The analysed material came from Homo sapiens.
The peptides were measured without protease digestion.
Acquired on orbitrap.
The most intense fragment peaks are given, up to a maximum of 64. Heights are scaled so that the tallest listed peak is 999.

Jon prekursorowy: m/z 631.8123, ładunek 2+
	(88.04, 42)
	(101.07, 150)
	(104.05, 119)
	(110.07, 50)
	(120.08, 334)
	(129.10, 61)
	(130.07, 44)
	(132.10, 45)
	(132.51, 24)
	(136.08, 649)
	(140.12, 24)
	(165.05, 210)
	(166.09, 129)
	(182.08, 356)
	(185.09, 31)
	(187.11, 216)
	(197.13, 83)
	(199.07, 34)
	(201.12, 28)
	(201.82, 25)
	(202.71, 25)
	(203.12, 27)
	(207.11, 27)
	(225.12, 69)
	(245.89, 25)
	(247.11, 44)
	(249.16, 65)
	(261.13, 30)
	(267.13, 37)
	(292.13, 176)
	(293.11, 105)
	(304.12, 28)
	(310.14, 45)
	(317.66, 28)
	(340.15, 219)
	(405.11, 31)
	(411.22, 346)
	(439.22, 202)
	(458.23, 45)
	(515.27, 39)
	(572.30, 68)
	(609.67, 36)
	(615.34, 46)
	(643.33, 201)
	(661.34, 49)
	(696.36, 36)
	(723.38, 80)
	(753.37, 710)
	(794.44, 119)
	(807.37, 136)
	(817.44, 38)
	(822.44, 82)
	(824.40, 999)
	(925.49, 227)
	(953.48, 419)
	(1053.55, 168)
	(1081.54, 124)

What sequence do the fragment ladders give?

The uncharged mass of the precursor at m/z 631.8123 (2+) is 1261.610 Da.

Reading from the C-terminal end, the y series starts at water plus a proton (19.018):
y1 182.08: +163.06 = Y
y2 310.14: +128.06 = Q
y? 696.36: +386.22 = an unresolved gap
y? 753.37: +57.01 = G
y? 824.40: +71.03 = A
From the last y ion to the intact peptide (MH+): 438.22 = an unresolved gap

Reading from the N-terminal end, the b series starts at a proton (1.007):
b? 225.12: +224.11 = an unresolved gap
b? 340.15: +115.03 = D
b? 439.22: +99.07 = V
b? 723.38: +284.16 = a gap that could be Q + R
b? 822.44: +99.06 = V
b? 953.48: +131.04 = M
b? 1081.54: +128.06 = Q
Remainder from the last b ion to MH+ minus water: 163.07 = Y

The complement of y 696.36 lies 156.12 from b 723.38: R

That gives [224.11 Da]DVAGRVMQY; these steps do not settle the rest.

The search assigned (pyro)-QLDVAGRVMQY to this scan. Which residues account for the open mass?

224.11 Da is (pyro)-QL, whose residues add up to 224.116.
Peptide mass: 1261.613 Da (calculated).

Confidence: very high
Explained peaks: D immonium = 88.04; Q immonium = 101.07; M immonium = 104.05; Y immonium = 136.08; y1 = 182.08; a2 = 197.13; b2-H2O = 207.11; b2 = 225.12; y2-H2O = 292.13; y2-NH3 = 293.11; y2 = 310.14; b3 = 340.15; a4 = 411.22; b4 = 439.22; int(RVMQ) = 515.27; y5 = 696.36; b7 = 723.38; y6 = 753.37; y7-NH3 = 807.37; b8 = 822.44; y7 = 824.40; a9 = 925.49; b9 = 953.48; a10 = 1053.55; b10 = 1081.54